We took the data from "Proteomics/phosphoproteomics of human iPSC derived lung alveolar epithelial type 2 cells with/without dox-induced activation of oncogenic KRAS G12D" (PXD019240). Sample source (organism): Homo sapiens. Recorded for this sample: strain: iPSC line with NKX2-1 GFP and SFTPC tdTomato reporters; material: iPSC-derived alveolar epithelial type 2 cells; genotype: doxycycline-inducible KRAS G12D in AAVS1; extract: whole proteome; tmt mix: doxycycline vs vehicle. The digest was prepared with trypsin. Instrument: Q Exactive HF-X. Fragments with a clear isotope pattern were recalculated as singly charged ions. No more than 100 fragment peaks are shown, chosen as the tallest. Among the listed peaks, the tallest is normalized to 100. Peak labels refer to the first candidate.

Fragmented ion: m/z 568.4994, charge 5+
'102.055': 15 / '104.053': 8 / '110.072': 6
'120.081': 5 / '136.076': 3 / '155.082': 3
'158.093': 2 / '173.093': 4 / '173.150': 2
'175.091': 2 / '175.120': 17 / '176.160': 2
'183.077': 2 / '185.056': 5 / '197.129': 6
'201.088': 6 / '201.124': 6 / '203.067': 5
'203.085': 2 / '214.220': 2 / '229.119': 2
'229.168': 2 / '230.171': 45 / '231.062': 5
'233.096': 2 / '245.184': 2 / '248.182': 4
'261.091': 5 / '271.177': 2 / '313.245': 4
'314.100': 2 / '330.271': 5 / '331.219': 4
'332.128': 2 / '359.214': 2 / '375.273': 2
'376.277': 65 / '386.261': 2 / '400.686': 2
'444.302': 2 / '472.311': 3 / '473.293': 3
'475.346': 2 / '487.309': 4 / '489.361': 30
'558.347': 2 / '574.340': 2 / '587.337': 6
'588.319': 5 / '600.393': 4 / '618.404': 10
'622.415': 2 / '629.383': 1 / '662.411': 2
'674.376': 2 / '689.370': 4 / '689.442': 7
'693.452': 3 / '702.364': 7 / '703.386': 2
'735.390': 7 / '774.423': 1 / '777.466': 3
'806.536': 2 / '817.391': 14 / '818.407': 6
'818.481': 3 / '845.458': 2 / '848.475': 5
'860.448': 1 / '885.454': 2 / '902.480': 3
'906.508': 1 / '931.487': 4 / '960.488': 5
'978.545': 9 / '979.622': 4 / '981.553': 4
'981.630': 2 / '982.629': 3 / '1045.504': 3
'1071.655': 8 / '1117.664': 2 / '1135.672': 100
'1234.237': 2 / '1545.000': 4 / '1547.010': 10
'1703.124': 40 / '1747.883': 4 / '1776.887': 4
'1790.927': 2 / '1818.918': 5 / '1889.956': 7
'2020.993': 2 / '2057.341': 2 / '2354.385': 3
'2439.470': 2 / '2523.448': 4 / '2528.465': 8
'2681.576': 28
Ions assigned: y1 (376.277); y2 (489.361); y2(2+) (245.184); y3 (618.404); y4 (689.442); y5 (818.481); b2 (231.062); b4 (702.364); b5 (817.391); b7 (1045.504); b11 (1747.883); b12 (1818.918); b13 (1889.956); b14 (2020.993); y3-H2O (600.393); y11-NH3(2+) (845.458); b5-NH3(2+) (400.686); a2 (203.067); a12 (1790.927); int AME (332.128); int K(+229.16)EA (558.347); int SEK(+229.16) (574.340); int DNK(+229.16) (587.337); int K(+229.16)EAA (629.383); int DSEK(+229.16) (689.370); int SEK(+229.16)E (703.386); imm(E) (102.055); imm(M) (104.053); whole tag (230.171)
Leading candidate: DDNK(+229.16)DIDSEK(+229.16)EAAMEAEIK(+229.16)
Assignment confidence: confident
Other contenders: none found
Theoretical neutral mass: 2837.4573 Da | Matched intensity: 39% | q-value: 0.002 | Source protein: Transcription elongation regulator 1 (TCERG1, O14776) | Species: Homo sapiens